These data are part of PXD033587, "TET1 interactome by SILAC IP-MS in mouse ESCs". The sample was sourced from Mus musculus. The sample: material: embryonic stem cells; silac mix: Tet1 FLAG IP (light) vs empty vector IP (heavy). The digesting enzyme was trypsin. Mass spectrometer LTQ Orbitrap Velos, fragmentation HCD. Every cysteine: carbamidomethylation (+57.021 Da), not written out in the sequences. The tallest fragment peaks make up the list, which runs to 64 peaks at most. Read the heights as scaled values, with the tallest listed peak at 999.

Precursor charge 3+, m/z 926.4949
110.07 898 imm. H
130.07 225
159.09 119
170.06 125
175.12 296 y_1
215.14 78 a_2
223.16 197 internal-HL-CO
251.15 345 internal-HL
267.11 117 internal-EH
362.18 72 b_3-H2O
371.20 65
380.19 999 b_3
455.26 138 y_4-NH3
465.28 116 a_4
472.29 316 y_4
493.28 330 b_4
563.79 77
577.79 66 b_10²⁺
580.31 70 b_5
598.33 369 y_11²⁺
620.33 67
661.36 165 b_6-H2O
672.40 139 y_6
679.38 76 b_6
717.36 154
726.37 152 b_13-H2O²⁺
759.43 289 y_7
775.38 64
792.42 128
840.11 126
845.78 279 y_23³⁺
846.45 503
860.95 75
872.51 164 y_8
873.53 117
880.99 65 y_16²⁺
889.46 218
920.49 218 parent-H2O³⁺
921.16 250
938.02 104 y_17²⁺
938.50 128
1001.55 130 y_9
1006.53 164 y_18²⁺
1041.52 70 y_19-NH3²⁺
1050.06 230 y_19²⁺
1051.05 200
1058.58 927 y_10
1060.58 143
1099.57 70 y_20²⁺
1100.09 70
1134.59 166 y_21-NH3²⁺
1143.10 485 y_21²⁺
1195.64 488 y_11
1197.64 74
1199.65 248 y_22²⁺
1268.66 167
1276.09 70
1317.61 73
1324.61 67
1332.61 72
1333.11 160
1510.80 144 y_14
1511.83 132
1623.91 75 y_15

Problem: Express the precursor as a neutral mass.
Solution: Taking the proton mass 1.00728 off the m/z and then multiplying by 3 gives 2776.463 Da.

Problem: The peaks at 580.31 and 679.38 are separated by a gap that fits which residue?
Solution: A difference of 99.07 is observed; it matches valine (V), residue mass 99.07.

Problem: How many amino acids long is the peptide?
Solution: The peptide is 25 residues long.

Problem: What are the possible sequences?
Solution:
- LEHLSVSHNHLTTLHGELSSLPSLR, 99%